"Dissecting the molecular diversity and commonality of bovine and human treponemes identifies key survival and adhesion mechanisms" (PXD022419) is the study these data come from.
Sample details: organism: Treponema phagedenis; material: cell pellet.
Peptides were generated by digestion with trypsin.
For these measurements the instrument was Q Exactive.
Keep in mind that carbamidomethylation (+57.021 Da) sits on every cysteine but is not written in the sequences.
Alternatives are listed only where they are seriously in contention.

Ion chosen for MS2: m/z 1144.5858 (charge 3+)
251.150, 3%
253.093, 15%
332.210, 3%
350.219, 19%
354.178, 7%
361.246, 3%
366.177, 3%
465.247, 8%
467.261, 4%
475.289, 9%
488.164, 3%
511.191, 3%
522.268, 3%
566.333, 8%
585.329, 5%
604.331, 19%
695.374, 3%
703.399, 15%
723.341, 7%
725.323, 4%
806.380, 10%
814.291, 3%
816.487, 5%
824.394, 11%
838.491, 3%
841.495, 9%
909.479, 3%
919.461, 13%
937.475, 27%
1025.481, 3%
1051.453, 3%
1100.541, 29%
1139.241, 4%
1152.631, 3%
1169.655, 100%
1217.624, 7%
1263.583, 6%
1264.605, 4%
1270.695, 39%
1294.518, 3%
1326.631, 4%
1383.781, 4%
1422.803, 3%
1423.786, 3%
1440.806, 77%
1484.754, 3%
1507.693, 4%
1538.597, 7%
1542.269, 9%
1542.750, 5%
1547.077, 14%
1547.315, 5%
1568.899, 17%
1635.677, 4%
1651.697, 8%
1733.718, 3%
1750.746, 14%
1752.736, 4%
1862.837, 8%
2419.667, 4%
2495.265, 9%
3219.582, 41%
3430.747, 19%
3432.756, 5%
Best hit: VLHDGSNTLYYNEEDLKGLTPQQLVENTIK
Reliability: 0.99
Elemental formula: C151H239N39O52
Theoretical neutral mass: 3430.7256 Da
Bond coverage: 19 of 29
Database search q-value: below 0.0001
Protein match: Mannonate dehydratase (uxuA, A0A0B7H3E3)
Matched peaks:
ion	m/z
y10	1169.655
y13	1440.806
y28	3219.582
y11	1270.695
b10	1100.541
b9	937.475
y5	604.331
b3	350.219
y14	1568.899
internal-HD	253.093
y6	703.399
b15	1750.746
b9-H2O	919.461
b8	824.394
b8-H2O	806.380
y15++	841.495
y21	2495.265
y4	475.289
internal-PQQLV	566.333
b4	465.247
internal-PQQ	354.178
b7	723.341
y7	816.487
y10++	585.329
y12	1383.781
internal-PQQL	467.261
b3-H2O	332.210
y3	361.246
b15-NH3	1733.718
a9	909.479
y13-NH3	1423.786
b5	522.268
internal-LHD	366.177
y13-H2O	1422.803
y10-NH3	1152.631
internal-PQQLVE	695.374
internal-LH	251.150
internal-NEED	488.164